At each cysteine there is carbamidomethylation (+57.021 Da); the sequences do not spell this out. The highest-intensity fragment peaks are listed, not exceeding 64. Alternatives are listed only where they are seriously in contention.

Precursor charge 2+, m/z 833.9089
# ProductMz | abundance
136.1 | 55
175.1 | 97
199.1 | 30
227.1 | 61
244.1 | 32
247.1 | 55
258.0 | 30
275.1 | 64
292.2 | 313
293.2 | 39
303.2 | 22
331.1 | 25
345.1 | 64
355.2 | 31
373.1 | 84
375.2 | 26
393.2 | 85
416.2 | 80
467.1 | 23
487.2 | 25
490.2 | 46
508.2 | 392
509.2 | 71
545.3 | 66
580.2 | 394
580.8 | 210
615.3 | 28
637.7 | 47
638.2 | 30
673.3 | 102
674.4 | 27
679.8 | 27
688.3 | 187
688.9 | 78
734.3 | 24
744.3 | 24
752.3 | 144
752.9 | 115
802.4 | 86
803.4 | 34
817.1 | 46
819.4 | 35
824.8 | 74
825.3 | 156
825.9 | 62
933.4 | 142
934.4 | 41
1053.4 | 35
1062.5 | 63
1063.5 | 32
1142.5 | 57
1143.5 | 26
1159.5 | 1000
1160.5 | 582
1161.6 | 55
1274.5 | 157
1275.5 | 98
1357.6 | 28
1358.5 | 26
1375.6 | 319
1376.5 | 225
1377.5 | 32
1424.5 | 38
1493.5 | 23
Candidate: YKTDPEMEKELQR (confident, 99%)
Modifications: none; Molecular formula: C71H115N19O25S; Theoretical neutral mass: 1665.8032 Da; Mass error: +0.0 ppm; Matched intensity: 75%; Cleavages seen: 12 of 12; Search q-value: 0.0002; Species: Homo sapiens; Neutral mass: 1665.803 Da
Ion assignments: 175.1 [y1]; 275.1 [b2-NH3]; 292.2 [b2]; 303.2 [y2]; 375.2 [b3-H2O]; 393.2 [b3]; 416.2 [y3]; 490.2 [b4-H2O]; 508.2 [b4]; 509.2 [b4 iso1]; 545.3 [y4]; 580.2 [y9 2+]; 637.7 [y10 2+]; 673.3 [y5]; 674.4 [y5 iso1]; 688.3 [y11 2+]; 734.3 [b6]; 752.3 [y12 2+]; 802.4 [y6]; 803.4 [y6 iso1]; 933.4 [y7]; 934.4 [y7 iso1]; 1062.5 [y8]; 1063.5 [y8 iso1]; 1142.5 [y9-NH3]; 1143.5 [y9-NH3 iso1]; 1159.5 [y9]; 1160.5 [y9 iso1]; 1274.5 [y10]; 1275.5 [y10 iso1]; 1357.6 [y11-H2O]; 1375.6 [y11]; 1376.5 [y11 iso1]

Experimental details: Organism: Homo sapiens. Sample details: material: cervical cytology cells (ThinPrep liquid-based sample); method: Orbitrap Fusion Lumos, DDA. The proteins were cleaved with trypsin. The fragment scans are low resolution (about ±0.5 m/z).